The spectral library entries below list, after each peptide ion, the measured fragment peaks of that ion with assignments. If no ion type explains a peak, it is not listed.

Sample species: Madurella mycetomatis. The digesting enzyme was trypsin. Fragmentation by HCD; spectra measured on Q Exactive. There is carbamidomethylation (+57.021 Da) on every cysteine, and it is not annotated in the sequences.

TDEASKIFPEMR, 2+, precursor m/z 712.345
158.093 19 y1-NH3; 175.119 67 y1; 189.087 34 a2; 199.072 37 b2-H2O; 217.082 74 b2;
306.157 53 y2; 346.123 37 b3; 364.180 23 b7-H2O++; 532.257 70 y4; 679.321 100 y5;
792.405 75 y6; 1007.545 49 y8; 1078.555 42 y9
Conf.: almost certain